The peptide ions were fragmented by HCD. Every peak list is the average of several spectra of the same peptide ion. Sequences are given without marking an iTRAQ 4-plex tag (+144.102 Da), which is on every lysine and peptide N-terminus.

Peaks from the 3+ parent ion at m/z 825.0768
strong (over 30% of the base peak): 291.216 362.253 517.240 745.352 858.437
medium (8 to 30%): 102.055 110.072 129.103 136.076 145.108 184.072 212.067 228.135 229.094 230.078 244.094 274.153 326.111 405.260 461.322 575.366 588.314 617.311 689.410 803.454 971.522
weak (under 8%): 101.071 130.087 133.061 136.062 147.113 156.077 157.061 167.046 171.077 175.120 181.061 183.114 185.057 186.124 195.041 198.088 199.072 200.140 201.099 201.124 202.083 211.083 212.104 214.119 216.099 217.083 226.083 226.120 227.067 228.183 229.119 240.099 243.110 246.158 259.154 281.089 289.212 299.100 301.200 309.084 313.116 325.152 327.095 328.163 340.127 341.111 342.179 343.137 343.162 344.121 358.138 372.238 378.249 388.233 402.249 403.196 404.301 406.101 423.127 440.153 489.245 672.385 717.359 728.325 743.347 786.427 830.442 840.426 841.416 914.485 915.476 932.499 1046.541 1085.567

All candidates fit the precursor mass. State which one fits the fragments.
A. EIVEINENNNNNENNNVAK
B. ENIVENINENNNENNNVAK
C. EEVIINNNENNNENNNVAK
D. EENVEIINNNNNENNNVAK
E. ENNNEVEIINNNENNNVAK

D
Matched b and y fragment ions: 11 for A, 9 for B, 10 for C, 15 for D and 10 for E.

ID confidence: almost certain
Peaks accounted for: {"102.055": "imm(E)", "145.108": "whole tag", "186.124": "internal-NV-CO", "200.140": "internal-IN-CO", "201.099": "internal-NN-CO", "201.124": "internal-VE-CO", "214.119": "internal-NV", "216.099": "internal-EN-CO", "226.083": "internal-EN-H2O", "228.135": "internal-IN", "229.094": "internal-NN", "229.119": "internal-VE", "244.094": "internal-EN", "246.158": "a1", "274.153": "b1", "291.216": "y1", "325.152": "internal-ENV-H2O", "328.163": "internal-NNV", "340.127": "internal-NNE-H2O", "342.179": "internal-INN", "343.137": "internal-NNN", "343.162": "internal-ENV", "358.138": "internal-NNE", "362.253": "y2", "403.196": "b2", "461.322": "y3", "489.245": "a3", "517.240": "b3", "575.366": "y4", "672.385": "y5-NH3", "689.410": "y5", "717.359": "a5", "728.325": "b5-NH3", "743.347": "y12-NH3++", "745.352": "b5", "786.427": "y6-NH3", "803.454": "y6", "830.442": "a6", "840.426": "b6-H2O", "841.416": "b6-NH3", "858.437": "b6", "914.485": "y7-H2O", "915.476": "y7-NH3", "932.499": "y7", "971.522": "b7", "1046.541": "y8", "1085.567": "b8"}